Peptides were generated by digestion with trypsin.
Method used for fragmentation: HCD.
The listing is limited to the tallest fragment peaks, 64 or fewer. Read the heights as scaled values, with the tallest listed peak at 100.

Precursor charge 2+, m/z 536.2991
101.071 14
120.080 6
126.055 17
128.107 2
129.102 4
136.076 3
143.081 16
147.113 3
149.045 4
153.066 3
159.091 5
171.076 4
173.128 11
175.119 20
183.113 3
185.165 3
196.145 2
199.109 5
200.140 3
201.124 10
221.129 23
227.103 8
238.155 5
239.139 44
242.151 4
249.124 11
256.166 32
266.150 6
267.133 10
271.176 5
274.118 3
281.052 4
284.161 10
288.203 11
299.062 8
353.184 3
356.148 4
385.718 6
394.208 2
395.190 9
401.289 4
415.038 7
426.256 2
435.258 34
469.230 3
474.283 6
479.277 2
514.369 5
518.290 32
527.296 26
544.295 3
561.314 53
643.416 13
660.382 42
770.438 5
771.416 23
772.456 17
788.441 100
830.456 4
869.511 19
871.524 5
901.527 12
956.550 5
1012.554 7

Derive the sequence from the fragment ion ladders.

The precursor, m/z 536.2991 with charge state 2+, has neutral mass 1070.584 Da.

y series, C-terminal residue first, counted from water plus a proton (19.018):
y1 175.119: +156.101 = R
y2 288.203: +113.084 = L/I
y3 474.283: +186.080 = W
y4 561.314: +87.031 = S
y5 660.382: +99.068 = V
y6 788.441: +128.059 = Q
y7 901.527: +113.086 = L/I
Interval from the last y ion to the full peptide (MH+): 170.06 = Q with the terminal +42.01

b ladder, read from the N-terminal end, beginning with a proton (1.007):
b1 171.076: +170.069 = Q with the terminal +42.01
b2 284.161: +113.085 = L/I

The peptide [Acetyl]-QIQVSWLR is the match, with a theoretical mass of 1070.587 Da. These steps cannot tell L from I.

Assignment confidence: almost certain
Fragment annotation: 101.07 [imm Q] | 143.08 [a1] | 159.09 [imm W] | 171.08 [b1] | 175.12 [y1] | 242.15 [int IQ] | 256.17 [a2] | 266.15 [b2-H2O] | 267.13 [b2-NH3] | 271.18 [y2-NH3] | 274.12 [int SW] | 284.16 [b2] | 288.20 [y2] | 385.72 [y6-H2O^2] | 394.21 [b3-H2O] | 395.19 [b3-NH3] | 474.28 [y3] | 527.30 [parent-H2O^2] | 561.31 [y4] | 660.38 [y5] | 770.44 [y6-H2O] | 771.42 [y6-NH3] | 788.44 [y6] | 901.53 [y7]